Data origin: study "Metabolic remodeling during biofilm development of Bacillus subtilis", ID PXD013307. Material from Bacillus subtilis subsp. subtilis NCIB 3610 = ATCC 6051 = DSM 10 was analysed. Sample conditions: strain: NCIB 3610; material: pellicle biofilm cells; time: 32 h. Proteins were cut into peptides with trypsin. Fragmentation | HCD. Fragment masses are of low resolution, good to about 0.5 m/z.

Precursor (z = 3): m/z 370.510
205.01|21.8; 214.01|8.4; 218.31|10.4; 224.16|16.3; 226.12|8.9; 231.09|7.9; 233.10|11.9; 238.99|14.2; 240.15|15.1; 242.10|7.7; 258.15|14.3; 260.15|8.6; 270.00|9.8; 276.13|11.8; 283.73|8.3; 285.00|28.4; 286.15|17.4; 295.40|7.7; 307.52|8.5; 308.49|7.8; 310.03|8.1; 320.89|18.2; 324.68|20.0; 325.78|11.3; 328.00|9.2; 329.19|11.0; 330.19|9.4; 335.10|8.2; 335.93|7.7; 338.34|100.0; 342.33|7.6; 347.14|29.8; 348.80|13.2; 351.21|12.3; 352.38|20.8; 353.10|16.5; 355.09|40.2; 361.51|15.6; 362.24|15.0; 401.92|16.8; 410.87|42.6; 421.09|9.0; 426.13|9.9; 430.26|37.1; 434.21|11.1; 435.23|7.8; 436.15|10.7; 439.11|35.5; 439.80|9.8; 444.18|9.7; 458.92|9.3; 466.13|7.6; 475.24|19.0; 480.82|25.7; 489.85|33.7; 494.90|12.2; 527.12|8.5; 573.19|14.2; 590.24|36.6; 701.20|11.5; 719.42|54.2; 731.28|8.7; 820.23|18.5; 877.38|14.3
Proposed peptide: MTGTEDKAEK (near certain)
Modified residues: none
Formula: C44H76N12O19S
Theoretical neutral mass: 1108.5070 Da
Share of listed intensity explained: 32%
Bonds covered: 8 of 9
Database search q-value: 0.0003
Source protein: Iron(3+)-hydroxamate-binding protein FhuD (fhuD, P37580)
Residues: 158-167
Protein's organism: Bacillus subtilis
Fragment matches:
205.01|21.8 [a2]; 214.01|8.4 [unknown]; 218.31|10.4 [unknown]; 224.16|16.3 [unknown]; 226.12|8.9 [unknown]; 231.09|7.9 [unknown]; 233.10|11.9 [b2]; 238.99|14.2 [unknown]; 240.15|15.1 [unknown]; 242.10|7.7 [unknown]; 258.15|14.3 [unknown]; 260.15|8.6 [unknown]; 270.00|9.8 [unknown]; 276.13|11.8 [y2]; 283.73|8.3 [unknown]; 285.00|28.4 [unknown]; 286.15|17.4 [unknown]; 295.40|7.7 [unknown]; 307.52|8.5 [unknown]; 308.49|7.8 [unknown]; 310.03|8.1 [unknown]; 320.89|18.2 [unknown]; 324.68|20.0 [unknown]; 325.78|11.3 [unknown]; 328.00|9.2 [unknown]; 329.19|11.0 [unknown]; 330.19|9.4 [unknown]; 335.10|8.2 [unknown]; 335.93|7.7 [unknown]; 338.34|100.0 [unknown]; 342.33|7.6 [unknown]; 347.14|29.8 [y3]; 348.80|13.2 [unknown]; 351.21|12.3 [unknown]; 352.38|20.8 [unknown]; 353.10|16.5 [unknown]; 355.09|40.2 [unknown]; 361.51|15.6 [unknown]; 362.24|15.0 [unknown]; 401.92|16.8 [unknown]; 410.87|42.6 [y7++]; 421.09|9.0 [unknown]; 426.13|9.9 [unknown]; 430.26|37.1 [y8-H2O++]; 434.21|11.1 [unknown]; 435.23|7.8 [unknown]; 436.15|10.7 [unknown]; 439.11|35.5 [y8++]; 439.80|9.8 [unknown]; 444.18|9.7 [unknown]; 458.92|9.3 [unknown]; 466.13|7.6 [unknown]; 475.24|19.0 [y4]; 480.82|25.7 [unknown]; 489.85|33.7 [y9++]; 494.90|12.2 [unknown]; 527.12|8.5 [unknown]; 573.19|14.2 [unknown]; 590.24|36.6 [y5]; 701.20|11.5 [unknown]; 719.42|54.2 [y6]; 731.28|8.7 [unknown]; 820.23|18.5 [unknown]; 877.38|14.3 [y8]